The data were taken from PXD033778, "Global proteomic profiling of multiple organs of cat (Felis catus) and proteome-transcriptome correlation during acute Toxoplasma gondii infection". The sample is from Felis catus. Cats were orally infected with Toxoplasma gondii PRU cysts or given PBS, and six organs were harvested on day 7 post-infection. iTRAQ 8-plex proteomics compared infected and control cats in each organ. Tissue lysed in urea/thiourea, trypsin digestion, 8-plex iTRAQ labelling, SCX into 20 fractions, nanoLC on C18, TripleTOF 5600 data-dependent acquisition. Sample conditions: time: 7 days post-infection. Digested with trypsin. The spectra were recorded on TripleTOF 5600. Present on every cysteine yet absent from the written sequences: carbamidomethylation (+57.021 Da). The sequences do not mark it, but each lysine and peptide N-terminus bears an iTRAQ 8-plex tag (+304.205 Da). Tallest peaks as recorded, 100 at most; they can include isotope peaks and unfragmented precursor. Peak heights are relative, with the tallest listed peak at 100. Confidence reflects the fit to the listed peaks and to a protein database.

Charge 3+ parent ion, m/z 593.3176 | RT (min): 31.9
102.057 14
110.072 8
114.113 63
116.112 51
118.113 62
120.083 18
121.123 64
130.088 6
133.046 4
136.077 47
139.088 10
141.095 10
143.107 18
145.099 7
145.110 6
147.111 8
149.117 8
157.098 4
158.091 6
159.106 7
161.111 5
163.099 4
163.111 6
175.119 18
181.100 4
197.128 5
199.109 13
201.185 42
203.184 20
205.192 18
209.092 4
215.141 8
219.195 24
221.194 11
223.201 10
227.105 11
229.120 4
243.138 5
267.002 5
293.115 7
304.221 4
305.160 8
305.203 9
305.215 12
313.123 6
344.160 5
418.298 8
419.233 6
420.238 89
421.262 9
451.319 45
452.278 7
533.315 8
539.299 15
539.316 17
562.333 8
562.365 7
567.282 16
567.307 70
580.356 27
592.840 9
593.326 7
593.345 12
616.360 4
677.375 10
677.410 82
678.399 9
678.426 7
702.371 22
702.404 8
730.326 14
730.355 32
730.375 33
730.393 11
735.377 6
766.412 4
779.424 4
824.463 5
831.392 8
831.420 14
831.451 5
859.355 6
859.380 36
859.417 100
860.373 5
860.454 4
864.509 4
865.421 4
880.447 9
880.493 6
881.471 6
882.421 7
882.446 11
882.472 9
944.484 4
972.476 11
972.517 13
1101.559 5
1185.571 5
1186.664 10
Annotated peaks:
ion	m/z
b4	859.417
b1	420.238
y3	677.410
b2	567.307
reporter	121.123
reporter	114.113
reporter	118.113
reporter	116.112
imm Y	136.077
y1	451.319
b3	730.375
y2	580.356
a3	702.371
a2	539.316
a4	831.420
internal EP-CO	199.109
b5	972.517
cleaved tag	305.215
internal EP	227.105
parent^3+	593.326
internal YE	293.115
b6	1101.559
internal EP-H2O	209.092
Sequence: DFYELEPEK
Probability correct: 99%
Close rivals: none close
PTMs: only the fixed ones
Calculated mass: 1776.9395 Da
Precursor mass error: -4.8 ppm
Matched intensity: 54%
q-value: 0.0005
Protein's organism: Felis catus
Residues the ladder does not order: none